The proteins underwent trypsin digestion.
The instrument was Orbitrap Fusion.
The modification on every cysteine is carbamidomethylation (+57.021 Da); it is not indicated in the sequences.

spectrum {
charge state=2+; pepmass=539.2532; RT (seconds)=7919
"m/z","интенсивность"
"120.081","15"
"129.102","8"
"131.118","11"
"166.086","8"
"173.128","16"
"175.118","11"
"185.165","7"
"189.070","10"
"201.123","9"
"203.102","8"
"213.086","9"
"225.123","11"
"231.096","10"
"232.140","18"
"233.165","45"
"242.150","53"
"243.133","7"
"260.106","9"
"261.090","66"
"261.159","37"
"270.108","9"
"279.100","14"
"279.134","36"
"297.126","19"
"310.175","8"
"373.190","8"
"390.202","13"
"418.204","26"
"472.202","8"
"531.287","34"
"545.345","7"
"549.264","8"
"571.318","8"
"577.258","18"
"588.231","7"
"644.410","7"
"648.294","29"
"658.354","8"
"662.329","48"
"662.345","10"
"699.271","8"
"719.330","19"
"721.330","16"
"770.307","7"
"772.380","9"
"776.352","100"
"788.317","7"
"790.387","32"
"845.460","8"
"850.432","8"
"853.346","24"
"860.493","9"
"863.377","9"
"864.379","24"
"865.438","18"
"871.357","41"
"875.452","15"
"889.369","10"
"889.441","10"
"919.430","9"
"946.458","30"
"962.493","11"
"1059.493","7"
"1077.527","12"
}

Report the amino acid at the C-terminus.
R, that is, arginine.

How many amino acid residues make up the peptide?
Length: 10 residues.

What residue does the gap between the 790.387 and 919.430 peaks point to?
The difference is 129.043, which corresponds to glutamate (E), residue mass 129.043.

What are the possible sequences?
ASEQMIADGR, 0.99

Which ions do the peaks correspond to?
175.118 (y1); 232.140 (y2); 270.108 (b3-18); 418.204 (y4); 531.287 (y5); 662.329 (y6); 772.380 (y7-18); 790.387 (y7); 919.430 (y8)